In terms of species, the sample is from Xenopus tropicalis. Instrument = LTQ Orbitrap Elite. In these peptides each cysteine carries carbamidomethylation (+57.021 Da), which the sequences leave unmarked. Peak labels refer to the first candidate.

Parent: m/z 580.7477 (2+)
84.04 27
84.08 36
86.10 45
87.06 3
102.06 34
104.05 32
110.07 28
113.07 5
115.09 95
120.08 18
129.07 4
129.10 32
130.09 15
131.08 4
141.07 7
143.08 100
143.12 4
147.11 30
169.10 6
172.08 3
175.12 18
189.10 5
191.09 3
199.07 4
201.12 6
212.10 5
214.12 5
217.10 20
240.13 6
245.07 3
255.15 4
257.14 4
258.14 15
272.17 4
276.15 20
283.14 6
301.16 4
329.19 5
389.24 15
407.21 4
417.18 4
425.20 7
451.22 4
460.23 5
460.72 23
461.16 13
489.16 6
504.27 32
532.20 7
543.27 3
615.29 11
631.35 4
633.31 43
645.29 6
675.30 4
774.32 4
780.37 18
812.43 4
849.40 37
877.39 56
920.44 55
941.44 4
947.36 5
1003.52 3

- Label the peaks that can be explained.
  147.11 is y1 +K; 276.15 is y2 +E; 389.24 is y3 +I; 504.27 is y4 +D; 633.31 is y5 +E; 780.37 is y6 +F; 143.08 is b2 +AA; 214.12 is b3 +A; 129.10 is y1-H2O; 130.09 is y1-NH3; 258.14 is y2-H2O; 615.29 is y5-H2O; 849.40 is y7-H3PO4; 425.20 is y7-H3PO4++; 920.44 is y8-H3PO4; 460.72 is y8-H3PO4++; 283.14 is b4-H3PO4; 115.09 is a2; 245.07 is internal-ED; 84.04 is imm E-H2O; 84.08 is imm K-NH3; 86.10 is imm L/I; 102.06 is imm E; 120.08 is imm F

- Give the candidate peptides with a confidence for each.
  AAAS(ph)FEDIEK - 99%

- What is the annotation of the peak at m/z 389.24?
  The ion observed at m/z 389.24 is y3. It represents the last 3 residues (IEK), charge 1+.

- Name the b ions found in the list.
  b2 and b3.

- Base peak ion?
  m/z 143.08 is labelled b2, which refers to the first 2 residues (AA), charge 1+.